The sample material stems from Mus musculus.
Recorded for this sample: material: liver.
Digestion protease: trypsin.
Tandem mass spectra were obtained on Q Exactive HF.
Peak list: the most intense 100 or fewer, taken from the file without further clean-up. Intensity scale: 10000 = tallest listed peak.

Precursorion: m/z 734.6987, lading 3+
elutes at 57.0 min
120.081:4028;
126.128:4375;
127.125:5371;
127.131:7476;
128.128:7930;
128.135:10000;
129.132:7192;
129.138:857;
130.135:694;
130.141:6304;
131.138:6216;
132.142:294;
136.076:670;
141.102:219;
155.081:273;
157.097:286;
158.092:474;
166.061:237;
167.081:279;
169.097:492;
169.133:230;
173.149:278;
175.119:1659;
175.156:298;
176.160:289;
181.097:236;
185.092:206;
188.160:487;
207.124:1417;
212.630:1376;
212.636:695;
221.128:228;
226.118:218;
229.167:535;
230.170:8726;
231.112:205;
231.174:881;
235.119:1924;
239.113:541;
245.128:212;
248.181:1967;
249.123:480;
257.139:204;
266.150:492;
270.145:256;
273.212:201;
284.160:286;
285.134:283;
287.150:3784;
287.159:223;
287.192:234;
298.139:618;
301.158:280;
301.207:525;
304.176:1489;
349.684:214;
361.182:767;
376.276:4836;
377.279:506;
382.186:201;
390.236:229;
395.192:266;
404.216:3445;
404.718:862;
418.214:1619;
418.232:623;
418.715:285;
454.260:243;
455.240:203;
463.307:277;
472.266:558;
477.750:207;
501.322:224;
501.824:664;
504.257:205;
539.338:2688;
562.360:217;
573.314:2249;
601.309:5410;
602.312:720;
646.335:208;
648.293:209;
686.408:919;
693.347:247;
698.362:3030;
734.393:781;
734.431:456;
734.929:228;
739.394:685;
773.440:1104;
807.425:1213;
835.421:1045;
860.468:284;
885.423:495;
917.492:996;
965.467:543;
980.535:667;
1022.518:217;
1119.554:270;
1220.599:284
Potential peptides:
1. FRPAEPHFTSDGSSFYK[TMT6plex]: almost certain, 99%
Modified residues: a TMT 6/10/11-plex tag on K17; Elemental formula: C99[13C]4H145N24[15N]O29; Calculated monoisotopic mass: 2201.0745 Da; Precursor error: -0.1 ppm; Explained intensity: 82%; Backbone bonds with an ion: 13 of 16; From protein: Dipeptidyl peptidase 4 (Dpp4, P28843); Location: 351-367; Taxon: Mus musculus; Observed mass: 2201.074 Da
Ions assigned:
F immonium: 120.08
reporter: 126.13
reporter: 127.13
reporter: 127.13
reporter: 128.13
reporter: 128.14
reporter: 129.13
reporter: 129.14
reporter: 130.14
reporter: 130.14
reporter: 131.14
reporter 13C: 132.14
Y immonium: 136.08
int(PA-CO): 141.10
int(PA): 169.10
int(PH-CO): 207.12
int(FT-CO): 221.13
tag ion: 230.17
int(FT-H2O): 231.11
tag ion 13C: 231.17
int(PH): 235.12
int(FT): 249.12
int(HF-CO): 257.14
int(HF): 285.13
b2-NH3: 287.15
int(PAE): 298.14
b5++: 301.16
b2: 304.18
b6++: 349.68
y1: 376.28
y1 13C: 377.28
int(PHF): 382.19
int(PAEP): 395.19
b7++: 418.21
b7++ 13C: 418.72
b4-H2O: 454.26
b4-NH3: 455.24
b4: 472.27
y2: 539.34
a5: 573.31
b5: 601.31
b5 13C: 602.31
y3: 686.41
b6: 698.36
y4: 773.44
a7: 807.43
b7: 835.42
y5: 860.47
y6: 917.49
b8-NH3: 965.47
y8: 1119.55
y9: 1220.60